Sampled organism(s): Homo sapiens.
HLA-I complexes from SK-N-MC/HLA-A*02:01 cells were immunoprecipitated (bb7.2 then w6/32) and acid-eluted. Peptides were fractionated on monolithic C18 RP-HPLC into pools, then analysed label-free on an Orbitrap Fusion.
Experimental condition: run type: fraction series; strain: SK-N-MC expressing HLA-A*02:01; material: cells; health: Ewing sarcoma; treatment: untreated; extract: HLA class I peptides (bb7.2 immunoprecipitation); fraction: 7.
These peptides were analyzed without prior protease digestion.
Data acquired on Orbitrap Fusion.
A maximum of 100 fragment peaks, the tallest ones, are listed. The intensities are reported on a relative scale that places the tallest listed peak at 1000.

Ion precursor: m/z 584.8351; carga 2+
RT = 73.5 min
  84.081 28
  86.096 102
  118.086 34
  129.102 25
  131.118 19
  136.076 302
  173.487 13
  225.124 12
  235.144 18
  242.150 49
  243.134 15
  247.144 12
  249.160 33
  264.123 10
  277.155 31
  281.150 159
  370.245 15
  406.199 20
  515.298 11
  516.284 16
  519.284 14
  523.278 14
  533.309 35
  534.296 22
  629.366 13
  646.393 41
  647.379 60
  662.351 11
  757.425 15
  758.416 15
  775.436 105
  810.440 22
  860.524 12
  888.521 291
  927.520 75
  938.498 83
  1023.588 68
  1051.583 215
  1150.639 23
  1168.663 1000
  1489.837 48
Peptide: LQKYIEIYV
Estimated confidence: near certain, 99%
Formula: C57H89N11O15; Precursor error: +1.4 ppm; Backbone bonds with an ion: 7 of 8; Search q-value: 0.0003; Source protein: Clathrin heavy chain 1 (CLTC, Q00610); Position in protein: 796-804; Observed mass: 1167.656 Da; Order not shown by the fragments: L1-Q2
Peak annotations:
84.081  imm K-NH3
86.096  imm L/I
118.086  y1+
136.076  imm Y
225.124  b2-NH3+
242.150  b2+
243.134  IE internal
249.160  YI-CO internal
277.155  YI internal
281.150  y2+
370.245  b3+
406.199  YIE internal
515.298  b4-H2O+
516.284  b4-NH3+
519.284  y8-H2O++
523.278  y4+
533.309  b4+
534.296  KYIE internal
629.366  b5-NH3+
646.393  b5+
757.425  b6-H2O+
758.416  b6-NH3+
775.436  b6+
860.524  a7+
888.521  b7+
927.520  y7+
1023.588  a8+
1051.583  b8+
1168.663  precursor+